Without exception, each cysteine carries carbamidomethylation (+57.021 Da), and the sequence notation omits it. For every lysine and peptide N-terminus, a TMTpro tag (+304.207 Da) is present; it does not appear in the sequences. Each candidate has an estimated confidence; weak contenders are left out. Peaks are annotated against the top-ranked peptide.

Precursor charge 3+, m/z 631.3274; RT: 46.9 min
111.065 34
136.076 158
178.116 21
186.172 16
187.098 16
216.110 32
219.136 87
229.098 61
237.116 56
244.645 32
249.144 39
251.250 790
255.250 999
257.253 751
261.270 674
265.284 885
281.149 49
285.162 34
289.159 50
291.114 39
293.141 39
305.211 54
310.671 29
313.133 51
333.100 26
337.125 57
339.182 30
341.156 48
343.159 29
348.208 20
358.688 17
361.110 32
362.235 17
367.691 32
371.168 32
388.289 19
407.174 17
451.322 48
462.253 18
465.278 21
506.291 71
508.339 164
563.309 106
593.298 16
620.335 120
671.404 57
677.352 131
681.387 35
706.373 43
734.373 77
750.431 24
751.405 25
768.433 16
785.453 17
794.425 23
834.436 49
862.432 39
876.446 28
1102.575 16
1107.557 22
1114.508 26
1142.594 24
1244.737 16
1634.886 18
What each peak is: 451.322 -> y1 +K, 508.339 -> y2 +G, 671.404 -> y3 +Y, 785.453 -> y4 +N, 362.235 -> b1 +G, 506.291 -> b3 +SG, 563.309 -> b4 +G, 620.335 -> b5 +G, 677.352 -> b6 +G, 734.373 -> b7 +G, 862.432 -> b8 +Q, 834.436 -> a8, 136.076 -> imm. Y
Possible peptides: {"GSGGGGGQGSTNYGK": "high"}
Modifications: only the fixed ones
Mass error: -4.1 ppm
From protein: Heterogeneous nuclear ribonucleoprotein A/B (I79_004352, G3H2E2)
Observed mass: 1890.960 Da
Order not fixed by the main ion series: S2-G3, G9-T11

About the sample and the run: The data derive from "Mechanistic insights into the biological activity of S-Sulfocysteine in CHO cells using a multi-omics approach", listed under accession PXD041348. The sample originates from Cricetulus griseus. Digestion: trypsin. Run on timsTOF Pro.